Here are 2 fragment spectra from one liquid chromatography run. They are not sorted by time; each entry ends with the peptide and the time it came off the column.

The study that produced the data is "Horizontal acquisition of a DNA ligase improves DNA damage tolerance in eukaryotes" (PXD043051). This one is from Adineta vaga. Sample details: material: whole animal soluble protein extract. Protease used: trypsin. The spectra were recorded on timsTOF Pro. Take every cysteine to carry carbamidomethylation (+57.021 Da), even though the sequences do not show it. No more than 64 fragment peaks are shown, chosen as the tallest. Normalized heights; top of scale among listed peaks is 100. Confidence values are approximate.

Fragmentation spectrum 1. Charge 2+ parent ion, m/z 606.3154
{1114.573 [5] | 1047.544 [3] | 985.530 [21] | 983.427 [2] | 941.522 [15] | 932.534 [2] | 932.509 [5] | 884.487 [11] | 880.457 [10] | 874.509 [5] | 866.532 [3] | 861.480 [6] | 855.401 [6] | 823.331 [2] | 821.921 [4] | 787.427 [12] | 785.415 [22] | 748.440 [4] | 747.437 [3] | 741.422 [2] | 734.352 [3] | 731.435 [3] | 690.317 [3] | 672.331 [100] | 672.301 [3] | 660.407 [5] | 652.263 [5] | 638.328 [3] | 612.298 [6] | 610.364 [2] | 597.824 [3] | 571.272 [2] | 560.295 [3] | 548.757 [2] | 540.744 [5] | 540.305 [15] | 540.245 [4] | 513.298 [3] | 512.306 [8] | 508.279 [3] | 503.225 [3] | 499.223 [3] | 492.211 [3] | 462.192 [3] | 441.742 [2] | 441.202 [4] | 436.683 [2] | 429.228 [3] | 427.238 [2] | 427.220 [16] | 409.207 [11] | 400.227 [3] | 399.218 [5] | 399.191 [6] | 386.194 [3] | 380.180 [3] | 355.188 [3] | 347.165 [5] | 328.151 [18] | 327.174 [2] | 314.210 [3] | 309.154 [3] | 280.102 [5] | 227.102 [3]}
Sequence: PETVIPLDDGR (99%)
Labelled peaks:
347.165  y3
462.192  y4
672.331  y6
785.415  y7
884.487  y8
985.530  y9
1114.573  y10
227.102  b2
328.151  b3
427.220  b4
540.305  b5
409.207  b4-H2O
512.306  a5
314.210  int. TVI
441.202  int. PLDD
RT: 49.3 min

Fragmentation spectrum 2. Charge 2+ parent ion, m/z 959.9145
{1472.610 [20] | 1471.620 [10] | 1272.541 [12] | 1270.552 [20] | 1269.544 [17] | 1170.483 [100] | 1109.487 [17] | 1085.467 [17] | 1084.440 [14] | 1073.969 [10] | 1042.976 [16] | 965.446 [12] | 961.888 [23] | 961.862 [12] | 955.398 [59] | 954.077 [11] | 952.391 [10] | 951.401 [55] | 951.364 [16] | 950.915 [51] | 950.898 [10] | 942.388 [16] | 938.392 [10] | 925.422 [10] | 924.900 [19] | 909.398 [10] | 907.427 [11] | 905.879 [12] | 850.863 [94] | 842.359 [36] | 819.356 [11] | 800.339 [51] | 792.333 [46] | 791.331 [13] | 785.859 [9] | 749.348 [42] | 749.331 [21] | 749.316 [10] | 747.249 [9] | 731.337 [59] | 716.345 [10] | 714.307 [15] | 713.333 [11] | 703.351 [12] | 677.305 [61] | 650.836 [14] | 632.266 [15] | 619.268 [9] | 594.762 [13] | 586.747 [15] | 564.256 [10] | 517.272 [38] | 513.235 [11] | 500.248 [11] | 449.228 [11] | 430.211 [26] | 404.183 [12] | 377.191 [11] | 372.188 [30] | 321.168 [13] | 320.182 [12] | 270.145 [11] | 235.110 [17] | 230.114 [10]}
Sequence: AFTQN(deam)SVSQYDCQQGGK (98%)
Labelled peaks:
517.272  y5
677.305  y6
792.333  y7
955.398  y8
1170.483  y10
1269.544  y11
1471.620  y13
800.339  y14²⁺
850.863  y15²⁺
749.348  b7
372.188  y4-NH3
500.248  y5-NH3
791.331  y14-H2O²⁺
842.359  y15-NH3²⁺
430.211  b4-H2O
632.266  b6-H2O
731.337  b7-H2O
819.356  b8-NH3
1109.487  b10-H2O
950.915  p-H2O²⁺
951.401  p-NH3²⁺
230.114  int. TQ
1270.552  y11 13C
RT: 31.4 min